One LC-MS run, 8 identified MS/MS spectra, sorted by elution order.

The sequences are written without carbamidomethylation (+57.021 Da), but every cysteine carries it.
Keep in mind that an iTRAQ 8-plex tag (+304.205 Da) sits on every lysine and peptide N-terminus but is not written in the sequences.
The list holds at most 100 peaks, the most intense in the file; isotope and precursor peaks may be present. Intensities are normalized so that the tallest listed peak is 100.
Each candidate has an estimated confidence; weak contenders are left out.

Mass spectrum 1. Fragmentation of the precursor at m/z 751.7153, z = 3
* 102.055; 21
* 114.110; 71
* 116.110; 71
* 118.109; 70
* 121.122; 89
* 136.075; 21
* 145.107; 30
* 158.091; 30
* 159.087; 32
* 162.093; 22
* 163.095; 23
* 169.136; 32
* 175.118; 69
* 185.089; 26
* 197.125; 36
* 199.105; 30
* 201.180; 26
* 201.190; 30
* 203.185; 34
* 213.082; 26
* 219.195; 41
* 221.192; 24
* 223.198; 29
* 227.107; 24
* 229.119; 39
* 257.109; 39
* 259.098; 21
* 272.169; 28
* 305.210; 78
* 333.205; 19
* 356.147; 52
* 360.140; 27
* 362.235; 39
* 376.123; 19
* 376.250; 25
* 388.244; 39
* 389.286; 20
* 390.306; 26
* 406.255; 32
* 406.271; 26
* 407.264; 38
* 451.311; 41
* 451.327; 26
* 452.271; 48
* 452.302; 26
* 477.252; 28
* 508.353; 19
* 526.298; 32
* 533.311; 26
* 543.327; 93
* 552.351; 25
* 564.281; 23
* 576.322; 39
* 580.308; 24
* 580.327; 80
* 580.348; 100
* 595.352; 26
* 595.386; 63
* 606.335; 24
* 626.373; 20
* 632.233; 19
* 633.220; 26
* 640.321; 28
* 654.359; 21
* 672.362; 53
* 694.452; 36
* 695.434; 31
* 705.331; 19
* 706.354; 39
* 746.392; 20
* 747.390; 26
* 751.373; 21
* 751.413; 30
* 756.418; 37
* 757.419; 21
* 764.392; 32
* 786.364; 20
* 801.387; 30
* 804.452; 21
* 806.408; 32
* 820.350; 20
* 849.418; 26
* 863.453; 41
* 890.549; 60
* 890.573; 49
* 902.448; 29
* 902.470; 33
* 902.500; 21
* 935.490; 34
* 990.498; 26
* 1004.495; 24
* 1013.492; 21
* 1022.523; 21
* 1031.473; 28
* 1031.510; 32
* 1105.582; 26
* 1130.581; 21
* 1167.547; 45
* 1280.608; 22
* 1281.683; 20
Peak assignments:
175.118: y1 +R
543.327: y5
272.169: y5²⁺
672.362: y6 +E
902.448: y8 +TE
1031.510: y9 +E
1130.581: y10 +V
580.348: b2 +FQ
935.490: b5 +PEE
1022.523: b6 +S
158.091: y1-NH3
526.298: y5-NH3
654.359: y6-H2O
1013.492: y9-H2O
1004.495: b6-H2O
552.351: a2
356.147: int. PEE
102.055: immonium E
114.110: tag reporter
116.110: tag reporter
118.109: tag reporter
121.122: tag reporter
ID: FQPEESTVETEEPLSAR
Posterior probability: 0.99
PTMs: only the fixed ones; Calculated mass: 2252.1115 Da; Precursor error: +5.6 ppm

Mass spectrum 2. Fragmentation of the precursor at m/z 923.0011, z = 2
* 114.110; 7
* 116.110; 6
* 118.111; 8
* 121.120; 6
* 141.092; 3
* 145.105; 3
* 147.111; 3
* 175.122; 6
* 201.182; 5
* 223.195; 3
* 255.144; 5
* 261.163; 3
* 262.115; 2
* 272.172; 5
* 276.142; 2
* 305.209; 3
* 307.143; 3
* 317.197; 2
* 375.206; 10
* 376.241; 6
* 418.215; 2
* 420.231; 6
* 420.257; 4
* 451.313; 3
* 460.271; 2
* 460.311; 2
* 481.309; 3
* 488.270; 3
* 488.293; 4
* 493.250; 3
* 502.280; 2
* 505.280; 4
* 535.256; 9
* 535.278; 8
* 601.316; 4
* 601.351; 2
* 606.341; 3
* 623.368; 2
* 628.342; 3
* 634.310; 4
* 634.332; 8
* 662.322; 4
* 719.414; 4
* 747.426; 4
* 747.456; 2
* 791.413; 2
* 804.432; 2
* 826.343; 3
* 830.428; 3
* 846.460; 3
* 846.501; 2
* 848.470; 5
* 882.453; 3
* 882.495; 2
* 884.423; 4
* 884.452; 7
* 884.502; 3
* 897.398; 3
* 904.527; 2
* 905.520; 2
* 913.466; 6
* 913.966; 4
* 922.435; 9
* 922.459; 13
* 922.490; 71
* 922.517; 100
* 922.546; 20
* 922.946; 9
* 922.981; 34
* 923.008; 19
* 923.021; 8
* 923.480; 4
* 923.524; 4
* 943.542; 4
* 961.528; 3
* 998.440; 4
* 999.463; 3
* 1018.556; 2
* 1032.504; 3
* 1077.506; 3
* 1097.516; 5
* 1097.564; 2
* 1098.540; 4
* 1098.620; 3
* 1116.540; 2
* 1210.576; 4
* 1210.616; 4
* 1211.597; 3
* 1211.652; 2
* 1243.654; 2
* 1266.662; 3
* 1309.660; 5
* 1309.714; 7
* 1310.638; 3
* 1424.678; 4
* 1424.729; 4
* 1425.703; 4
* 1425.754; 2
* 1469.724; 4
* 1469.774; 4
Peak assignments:
175.122: y1 +R
884.452: y8
1211.652: y11 +ITI
606.341: y11²⁺
1469.724: y13 +EE
634.332: b3 +AEE
747.426: b4 +I
848.470: b5 +T
943.542: b6-H2O
923.008: p²⁺
114.110: tag reporter
116.110: tag reporter
118.111: tag reporter
121.120: tag reporter
ID: AEEITIPADVTPER
Posterior probability: 0.90
PTMs: only the fixed ones; Calculated mass: 1843.9834 Da; Precursor error: +2.3 ppm

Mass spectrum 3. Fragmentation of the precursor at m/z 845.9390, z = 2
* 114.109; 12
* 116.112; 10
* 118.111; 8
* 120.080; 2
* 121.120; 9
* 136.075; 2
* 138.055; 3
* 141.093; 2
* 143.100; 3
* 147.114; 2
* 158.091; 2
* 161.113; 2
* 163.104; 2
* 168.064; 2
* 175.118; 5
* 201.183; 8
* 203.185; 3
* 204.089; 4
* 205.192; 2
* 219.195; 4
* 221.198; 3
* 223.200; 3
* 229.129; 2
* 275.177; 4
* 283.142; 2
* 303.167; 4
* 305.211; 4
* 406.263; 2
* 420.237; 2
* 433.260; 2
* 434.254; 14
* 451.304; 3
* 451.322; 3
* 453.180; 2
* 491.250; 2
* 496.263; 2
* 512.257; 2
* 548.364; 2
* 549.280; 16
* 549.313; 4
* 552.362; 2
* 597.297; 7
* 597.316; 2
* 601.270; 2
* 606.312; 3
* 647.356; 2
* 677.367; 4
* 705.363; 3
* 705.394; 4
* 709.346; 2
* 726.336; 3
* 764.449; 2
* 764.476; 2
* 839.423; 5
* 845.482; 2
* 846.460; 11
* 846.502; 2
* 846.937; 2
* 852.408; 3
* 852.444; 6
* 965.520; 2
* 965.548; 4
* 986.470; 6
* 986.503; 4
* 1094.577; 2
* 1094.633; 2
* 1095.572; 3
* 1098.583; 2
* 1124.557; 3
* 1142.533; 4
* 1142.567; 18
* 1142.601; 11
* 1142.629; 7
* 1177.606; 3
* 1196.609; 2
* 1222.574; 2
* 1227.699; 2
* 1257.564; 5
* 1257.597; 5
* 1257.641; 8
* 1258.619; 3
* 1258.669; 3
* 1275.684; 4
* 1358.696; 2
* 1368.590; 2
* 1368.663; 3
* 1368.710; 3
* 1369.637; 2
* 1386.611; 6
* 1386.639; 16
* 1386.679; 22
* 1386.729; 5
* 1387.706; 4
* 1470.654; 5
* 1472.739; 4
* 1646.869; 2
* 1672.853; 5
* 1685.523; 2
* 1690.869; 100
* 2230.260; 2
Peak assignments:
175.118: y1 +R
597.297: y5
726.336: y6 +E
839.423: y7 +L
986.503: y8 +F
1142.567: y10 +GV
1257.597: y11 +D
434.254: b1 +E
549.280: b2 +D
606.312: b3 +G
705.363: b4 +V
852.444: b5 +F
965.520: b6 +L
1094.577: b7 +E
1358.696: b9 +TY
158.091: y1-NH3
229.129: y2-NH3
1124.557: y10-H2O
1177.606: b8-H2O
406.263: a1
491.250: int. FLET
136.075: immonium Y
305.211: tag ion
114.109: tag reporter
116.112: tag reporter
118.111: tag reporter
121.120: tag reporter
ID: EDGVFLETYSAR
Posterior probability: 0.99
PTMs: only the fixed ones; Calculated mass: 1689.8517 Da; Precursor error: +7.0 ppm

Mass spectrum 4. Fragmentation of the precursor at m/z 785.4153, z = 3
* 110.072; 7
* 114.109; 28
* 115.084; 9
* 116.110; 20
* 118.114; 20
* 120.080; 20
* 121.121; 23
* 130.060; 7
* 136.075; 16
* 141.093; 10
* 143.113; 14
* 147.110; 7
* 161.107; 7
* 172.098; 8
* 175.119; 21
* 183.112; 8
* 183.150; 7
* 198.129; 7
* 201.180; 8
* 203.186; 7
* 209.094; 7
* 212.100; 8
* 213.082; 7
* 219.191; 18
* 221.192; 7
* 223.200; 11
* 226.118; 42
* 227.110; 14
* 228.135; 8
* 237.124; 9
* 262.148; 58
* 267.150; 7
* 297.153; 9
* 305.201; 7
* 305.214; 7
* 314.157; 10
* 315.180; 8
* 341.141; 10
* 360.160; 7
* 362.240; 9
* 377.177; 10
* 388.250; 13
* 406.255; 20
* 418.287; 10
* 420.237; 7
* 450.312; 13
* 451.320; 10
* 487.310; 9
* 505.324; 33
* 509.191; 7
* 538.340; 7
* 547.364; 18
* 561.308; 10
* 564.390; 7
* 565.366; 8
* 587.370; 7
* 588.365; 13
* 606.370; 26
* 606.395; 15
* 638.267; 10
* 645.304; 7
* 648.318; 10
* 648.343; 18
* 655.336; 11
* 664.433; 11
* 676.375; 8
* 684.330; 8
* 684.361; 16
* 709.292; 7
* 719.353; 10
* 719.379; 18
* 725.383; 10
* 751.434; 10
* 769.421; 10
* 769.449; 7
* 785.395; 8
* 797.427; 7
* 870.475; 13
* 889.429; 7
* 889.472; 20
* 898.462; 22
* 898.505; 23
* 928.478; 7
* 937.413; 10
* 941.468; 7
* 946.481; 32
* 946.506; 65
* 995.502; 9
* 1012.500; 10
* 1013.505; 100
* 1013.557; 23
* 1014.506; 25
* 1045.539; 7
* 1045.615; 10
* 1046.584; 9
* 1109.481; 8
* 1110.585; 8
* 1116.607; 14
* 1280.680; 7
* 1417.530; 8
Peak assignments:
175.119: y1 +R
262.148: y2 +S
377.177: y3 +D
561.308: y5 +AL
648.343: y6 +S
719.379: y7 +A
889.472: y9 +GL
946.506: y10 +G
1116.607: y12 +AV
406.255: b1 +T
505.324: b2 +V
606.370: b3 +T
769.449: b4 +Y
898.462: b5 +E
1013.505: b6 +D
237.124: y4-NH3²⁺
928.478: y10-H2O
487.310: b2-H2O
588.365: b3-H2O
751.434: b4-H2O
995.502: b6-H2O
228.135: int. AVG
297.153: int. PQA
136.075: immonium Y
305.214: tag ion
114.109: tag reporter
116.110: tag reporter
118.114: tag reporter
121.121: tag reporter
1014.506: b6 13C
ID: TVTYEDPQAVGGLASALDSR
Posterior probability: 0.99
PTMs: only the fixed ones; Calculated mass: 2353.2068 Da; Precursor error: +7.3 ppm

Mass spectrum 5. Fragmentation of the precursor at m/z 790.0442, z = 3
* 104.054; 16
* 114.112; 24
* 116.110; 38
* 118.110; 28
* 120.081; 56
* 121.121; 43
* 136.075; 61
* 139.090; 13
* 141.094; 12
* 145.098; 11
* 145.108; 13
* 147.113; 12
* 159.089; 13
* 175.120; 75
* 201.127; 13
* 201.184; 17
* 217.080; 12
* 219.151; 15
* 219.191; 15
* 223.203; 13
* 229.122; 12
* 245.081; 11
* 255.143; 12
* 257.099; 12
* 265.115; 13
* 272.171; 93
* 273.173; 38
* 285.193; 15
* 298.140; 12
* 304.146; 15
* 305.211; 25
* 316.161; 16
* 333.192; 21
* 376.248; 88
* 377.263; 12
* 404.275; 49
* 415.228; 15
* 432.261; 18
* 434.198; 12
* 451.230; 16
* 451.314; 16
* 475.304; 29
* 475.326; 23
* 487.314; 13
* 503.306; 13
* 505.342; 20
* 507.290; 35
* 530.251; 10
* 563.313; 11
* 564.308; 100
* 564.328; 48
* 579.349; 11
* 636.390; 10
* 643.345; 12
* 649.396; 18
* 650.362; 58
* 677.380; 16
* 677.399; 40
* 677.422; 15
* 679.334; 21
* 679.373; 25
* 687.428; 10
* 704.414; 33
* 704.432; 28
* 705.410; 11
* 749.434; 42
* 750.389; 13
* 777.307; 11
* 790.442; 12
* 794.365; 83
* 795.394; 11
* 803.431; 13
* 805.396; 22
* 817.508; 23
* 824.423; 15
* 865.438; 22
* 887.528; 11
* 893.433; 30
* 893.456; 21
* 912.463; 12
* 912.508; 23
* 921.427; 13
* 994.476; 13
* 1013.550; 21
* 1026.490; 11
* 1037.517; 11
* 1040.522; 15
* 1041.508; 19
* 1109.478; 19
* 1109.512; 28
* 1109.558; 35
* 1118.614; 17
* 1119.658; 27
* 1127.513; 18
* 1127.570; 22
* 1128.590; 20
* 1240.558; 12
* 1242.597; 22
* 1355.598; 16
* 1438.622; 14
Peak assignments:
175.120: y1 +R
333.192: y3 +GT
432.261: y4 +V
503.306: y5 +A
650.362: y6 +F
749.434: y7 +V
912.508: y8 +Y
1013.550: y9 +T
1128.590: y10 +D
404.275: b1 +V
505.342: b2 +T
865.438: b5 +MND
994.476: b6 +E
1109.512: b7 +D
1240.558: b8 +M
1355.598: b9 +D
316.161: y3-NH3
415.228: y4-NH3
1242.597: y11-NH3
487.314: b2-H2O
1438.622: b10-H2O
104.054: immonium M
136.075: immonium Y
114.112: tag reporter
116.110: tag reporter
118.110: tag reporter
121.121: tag reporter
ID: VTMNDEDMDTYVFAVGTR
Posterior probability: 0.99
PTMs: only the fixed ones; Calculated mass: 2367.1030 Da; Precursor error: +3.3 ppm

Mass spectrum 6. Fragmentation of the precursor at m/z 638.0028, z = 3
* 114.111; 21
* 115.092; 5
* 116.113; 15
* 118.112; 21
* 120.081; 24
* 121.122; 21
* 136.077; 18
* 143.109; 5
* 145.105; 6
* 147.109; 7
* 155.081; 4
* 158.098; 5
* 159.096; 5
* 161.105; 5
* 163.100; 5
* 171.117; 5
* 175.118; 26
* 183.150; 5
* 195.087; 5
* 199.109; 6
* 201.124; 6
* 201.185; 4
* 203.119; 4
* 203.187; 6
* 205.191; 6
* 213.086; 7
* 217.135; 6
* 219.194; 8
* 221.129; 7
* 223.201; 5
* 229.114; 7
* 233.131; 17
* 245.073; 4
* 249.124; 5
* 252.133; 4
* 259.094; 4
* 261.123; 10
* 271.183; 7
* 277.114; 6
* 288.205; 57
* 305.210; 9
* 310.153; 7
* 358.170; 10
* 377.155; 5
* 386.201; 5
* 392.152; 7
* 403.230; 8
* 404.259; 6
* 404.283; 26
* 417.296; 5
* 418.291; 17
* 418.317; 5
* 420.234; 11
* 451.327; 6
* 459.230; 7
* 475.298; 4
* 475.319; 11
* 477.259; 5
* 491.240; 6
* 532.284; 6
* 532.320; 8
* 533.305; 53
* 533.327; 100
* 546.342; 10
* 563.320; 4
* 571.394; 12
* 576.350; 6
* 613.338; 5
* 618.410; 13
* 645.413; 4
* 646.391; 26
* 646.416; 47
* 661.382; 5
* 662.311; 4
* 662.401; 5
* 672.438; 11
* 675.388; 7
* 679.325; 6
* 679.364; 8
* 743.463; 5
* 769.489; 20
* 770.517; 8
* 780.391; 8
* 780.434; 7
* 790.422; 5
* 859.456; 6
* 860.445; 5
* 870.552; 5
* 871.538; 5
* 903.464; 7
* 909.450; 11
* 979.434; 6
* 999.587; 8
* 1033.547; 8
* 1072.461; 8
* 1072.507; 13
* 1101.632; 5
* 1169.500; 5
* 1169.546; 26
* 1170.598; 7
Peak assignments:
175.118: y1 +R
288.205: y2 +L
403.230: y3 +D
532.284: y4 +E
780.391: y6 +TF
909.450: y7 +E
1072.507: y8 +Y
1169.546: y9 +P
418.291: b1 +L
533.327: b2 +D
646.416: b3 +L
743.463: b4 +P
271.183: y2-NH3
386.201: y3-NH3
662.311: y5-NH3
618.410: a3
136.077: immonium Y
114.111: tag reporter
116.113: tag reporter
118.112: tag reporter
121.122: tag reporter
ID: LDLPPYETFEDLR
Posterior probability: 0.99
PTMs: only the fixed ones; Calculated mass: 1910.9932 Da; Precursor error: -3.5 ppm

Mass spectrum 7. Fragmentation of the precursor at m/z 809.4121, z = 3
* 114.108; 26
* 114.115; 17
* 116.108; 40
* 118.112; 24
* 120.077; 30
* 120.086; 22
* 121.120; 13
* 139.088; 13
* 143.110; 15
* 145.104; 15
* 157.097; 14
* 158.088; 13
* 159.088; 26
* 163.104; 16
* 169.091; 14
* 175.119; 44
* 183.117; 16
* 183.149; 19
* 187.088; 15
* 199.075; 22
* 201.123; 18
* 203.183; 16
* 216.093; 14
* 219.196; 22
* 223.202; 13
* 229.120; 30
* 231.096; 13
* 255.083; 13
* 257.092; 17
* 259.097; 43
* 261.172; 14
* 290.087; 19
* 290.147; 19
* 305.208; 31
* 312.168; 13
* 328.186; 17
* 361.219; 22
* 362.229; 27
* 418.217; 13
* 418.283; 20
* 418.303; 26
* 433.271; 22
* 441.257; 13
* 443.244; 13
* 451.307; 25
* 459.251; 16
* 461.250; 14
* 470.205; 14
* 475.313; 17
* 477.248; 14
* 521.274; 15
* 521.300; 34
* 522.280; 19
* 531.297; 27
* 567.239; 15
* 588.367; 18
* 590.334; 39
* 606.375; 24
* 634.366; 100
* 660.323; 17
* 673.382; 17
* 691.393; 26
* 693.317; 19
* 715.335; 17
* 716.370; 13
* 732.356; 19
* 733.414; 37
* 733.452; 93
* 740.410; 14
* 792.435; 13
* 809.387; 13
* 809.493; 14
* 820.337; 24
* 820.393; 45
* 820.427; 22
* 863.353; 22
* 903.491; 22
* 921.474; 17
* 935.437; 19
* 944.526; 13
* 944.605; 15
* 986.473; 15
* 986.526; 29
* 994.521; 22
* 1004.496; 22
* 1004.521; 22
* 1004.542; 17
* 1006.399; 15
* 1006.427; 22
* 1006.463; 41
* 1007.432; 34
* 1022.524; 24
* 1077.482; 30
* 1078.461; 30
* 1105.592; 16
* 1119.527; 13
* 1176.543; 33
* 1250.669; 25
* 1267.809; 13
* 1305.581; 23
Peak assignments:
175.119: y1 +R
290.147: y2 +D
531.297: y4 +LQ
660.323: y5 +E
1006.427: y7 +WC
1077.482: y8 +A
1176.543: y9 +V
1305.581: y10 +E
362.229: b1 +G
475.313: b2 +L
590.334: b3 +D
691.393: b4 +T
820.427: b5 +E
921.474: b6 +T
1022.524: b7 +T
158.088: y1-NH3
673.382: b4-H2O
1004.521: b7-H2O
792.435: a5
159.088: immonium W
305.208: tag ion
114.108: tag reporter
114.115: tag reporter
116.108: tag reporter
118.112: tag reporter
121.120: tag reporter
ID: GLDTETTVEVAWCELQDR
Posterior probability: 0.90
PTMs: only the fixed ones; Calculated mass: 2425.1738 Da; Precursor error: +16.7 ppm

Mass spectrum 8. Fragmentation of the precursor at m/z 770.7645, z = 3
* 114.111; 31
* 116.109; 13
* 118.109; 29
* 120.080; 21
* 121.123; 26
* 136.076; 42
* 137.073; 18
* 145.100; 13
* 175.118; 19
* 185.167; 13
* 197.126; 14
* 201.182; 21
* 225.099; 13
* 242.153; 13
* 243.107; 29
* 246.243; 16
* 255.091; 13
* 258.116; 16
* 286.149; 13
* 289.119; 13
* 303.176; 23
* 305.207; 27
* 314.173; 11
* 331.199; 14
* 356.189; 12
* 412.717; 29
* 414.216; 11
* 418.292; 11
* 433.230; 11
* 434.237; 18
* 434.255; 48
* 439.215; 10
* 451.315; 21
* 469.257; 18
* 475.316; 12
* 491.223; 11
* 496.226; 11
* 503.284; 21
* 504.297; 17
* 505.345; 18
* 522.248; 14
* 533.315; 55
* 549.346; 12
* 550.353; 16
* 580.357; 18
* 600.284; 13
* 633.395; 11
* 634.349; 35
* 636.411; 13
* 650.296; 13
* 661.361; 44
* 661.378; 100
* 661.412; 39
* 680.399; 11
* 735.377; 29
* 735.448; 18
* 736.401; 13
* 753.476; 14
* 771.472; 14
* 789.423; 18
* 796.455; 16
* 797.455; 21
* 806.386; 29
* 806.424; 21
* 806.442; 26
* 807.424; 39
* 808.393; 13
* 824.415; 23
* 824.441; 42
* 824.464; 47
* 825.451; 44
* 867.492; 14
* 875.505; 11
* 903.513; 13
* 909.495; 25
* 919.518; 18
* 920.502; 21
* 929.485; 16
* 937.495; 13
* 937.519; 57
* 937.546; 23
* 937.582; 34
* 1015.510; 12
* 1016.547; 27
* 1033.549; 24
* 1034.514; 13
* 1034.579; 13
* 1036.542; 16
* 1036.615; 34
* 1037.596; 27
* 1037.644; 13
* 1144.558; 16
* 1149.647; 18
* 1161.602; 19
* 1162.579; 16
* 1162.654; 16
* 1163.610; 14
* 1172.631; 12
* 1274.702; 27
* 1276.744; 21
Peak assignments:
175.118: y1 +R
303.176: y2 +Q
503.284: y4 +SI
735.377: y6 +TM
806.424: y7 +A
919.518: y8 +I
1033.549: y9 +N
1161.602: y10 +Q
1274.702: y11 +L
825.451: y14²⁺ +YIV
434.255: b1 +E
533.315: b2 +V
661.378: b3 +Q
824.441: b4 +Y
937.519: b5 +I
1036.615: b6 +V
286.149: y2-NH3
1144.558: y10-NH3
806.442: b4-H2O
807.424: b4-NH3
920.502: b5-NH3
633.395: a3
356.189: int. LQN
136.076: immonium Y
114.111: tag reporter
116.109: tag reporter
118.109: tag reporter
ID: EVQYIVLQNIATMSIQR
Posterior probability: 0.99
PTMs: only the fixed ones; Calculated mass: 2309.2720 Da; Precursor error: -0.1 ppm

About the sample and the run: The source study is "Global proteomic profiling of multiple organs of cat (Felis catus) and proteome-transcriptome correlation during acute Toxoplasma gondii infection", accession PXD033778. This one is from Felis catus. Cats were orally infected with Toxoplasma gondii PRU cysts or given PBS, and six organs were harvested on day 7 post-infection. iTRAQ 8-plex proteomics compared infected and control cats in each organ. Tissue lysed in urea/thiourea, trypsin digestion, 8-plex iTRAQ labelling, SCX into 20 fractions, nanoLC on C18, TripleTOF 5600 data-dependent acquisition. Experimental condition: time: 7 days post-infection. Protease for the digest: trypsin. Spectra from TripleTOF 5600.